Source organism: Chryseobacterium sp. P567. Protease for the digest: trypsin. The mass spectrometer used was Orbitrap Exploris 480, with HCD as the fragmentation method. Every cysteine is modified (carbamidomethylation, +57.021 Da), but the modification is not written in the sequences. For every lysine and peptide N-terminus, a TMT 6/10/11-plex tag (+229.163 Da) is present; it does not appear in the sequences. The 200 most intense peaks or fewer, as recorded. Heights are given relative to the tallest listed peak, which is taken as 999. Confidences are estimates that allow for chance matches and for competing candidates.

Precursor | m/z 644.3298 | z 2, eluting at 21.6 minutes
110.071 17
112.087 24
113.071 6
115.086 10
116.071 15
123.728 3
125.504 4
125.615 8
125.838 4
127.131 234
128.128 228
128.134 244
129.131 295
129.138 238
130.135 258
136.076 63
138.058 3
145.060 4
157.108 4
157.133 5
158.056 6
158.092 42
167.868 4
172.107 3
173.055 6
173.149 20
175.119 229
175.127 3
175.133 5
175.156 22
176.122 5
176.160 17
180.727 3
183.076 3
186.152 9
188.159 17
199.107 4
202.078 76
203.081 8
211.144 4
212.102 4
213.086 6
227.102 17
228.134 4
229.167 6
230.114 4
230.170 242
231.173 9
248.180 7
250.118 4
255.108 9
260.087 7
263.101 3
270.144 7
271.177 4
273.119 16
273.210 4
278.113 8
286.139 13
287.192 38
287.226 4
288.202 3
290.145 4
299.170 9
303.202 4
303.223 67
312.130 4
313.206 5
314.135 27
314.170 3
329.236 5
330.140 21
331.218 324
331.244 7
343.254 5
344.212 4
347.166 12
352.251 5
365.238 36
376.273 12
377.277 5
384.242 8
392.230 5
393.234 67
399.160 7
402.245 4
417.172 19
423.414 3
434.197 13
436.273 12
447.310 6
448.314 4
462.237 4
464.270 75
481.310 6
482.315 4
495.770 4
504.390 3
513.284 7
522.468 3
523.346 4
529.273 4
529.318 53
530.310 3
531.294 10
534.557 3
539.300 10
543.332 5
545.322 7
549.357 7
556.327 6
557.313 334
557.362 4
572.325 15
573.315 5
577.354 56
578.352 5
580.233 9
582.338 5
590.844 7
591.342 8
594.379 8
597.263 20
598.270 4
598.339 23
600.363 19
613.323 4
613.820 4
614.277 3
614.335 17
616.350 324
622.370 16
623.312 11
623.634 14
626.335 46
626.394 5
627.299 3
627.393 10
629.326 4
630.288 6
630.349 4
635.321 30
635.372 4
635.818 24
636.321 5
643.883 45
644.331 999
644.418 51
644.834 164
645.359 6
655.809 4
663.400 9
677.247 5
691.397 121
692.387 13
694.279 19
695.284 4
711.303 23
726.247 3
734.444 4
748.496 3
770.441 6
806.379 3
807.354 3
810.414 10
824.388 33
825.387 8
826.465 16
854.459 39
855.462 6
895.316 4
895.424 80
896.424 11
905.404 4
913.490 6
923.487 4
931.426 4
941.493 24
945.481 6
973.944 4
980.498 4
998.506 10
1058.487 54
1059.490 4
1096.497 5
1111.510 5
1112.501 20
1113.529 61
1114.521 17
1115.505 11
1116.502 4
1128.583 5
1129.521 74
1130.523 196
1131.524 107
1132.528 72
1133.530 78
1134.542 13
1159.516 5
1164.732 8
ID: YALNYSGDR
How sure: almost certain
Lower-ranked matches: none in contention
Molecular formula: C54[13C]4H87N14[15N]O18 | Monoisotopic mass: 1286.6458 Da | Matched intensity: 60% | Bonds covered: 8 of 8 | Protein match: DUF3857 domain-containing protein (EU348_06140, A0A411DK98) | Location: 487-495
Peaks accounted for: y1 +R 175.12, y2 +D 290.15, y3 +G 347.17, y4 +S 434.20, y5 +Y 597.26, y6 +N 711.30, y7 +L 824.39, y8 +A 895.42, b1 +Y 393.23, b2 +A 464.27, b3 +L 577.35, b4 +N 691.40, b5 +Y 854.46, b6 +S 941.49, b7 +G 998.51, b8 +D 1113.53, y1-H2O 157.11, y1-NH3 158.09, y2-NH3 273.12, y3-NH3 330.14, y4-NH3 417.17, y5-NH3 580.23, y6-NH3 694.28, y7-H2O 806.38, y7-NH3 807.35, b6-H2O 923.49, b7-H2O 980.50, a1 365.24, a2 436.27, a3 549.36, a4 663.40, a5 826.47, a6 913.49, precursor-H2O²⁺ 635.32, precursor²⁺ 644.33, int SGD 260.09, int ALN 299.17, int ALNY 462.24, immonium R-NH3 112.09, immonium Y 136.08, whole tag 230.17, reporter 127.13, reporter 128.13, reporter 128.13, reporter 129.13, reporter 129.14, reporter 130.14, whole tag M+1 231.17, b3 M+1 578.35, y5 M+1 598.27, precursor-H2O²⁺ M+1 635.82, precursor-H2O²⁺ M+2 636.32, precursor²⁺ M+1 644.83, y6-NH3 M+1 695.28, y7 M+1 825.39, b5 M+1 855.46, y8 M+1 896.42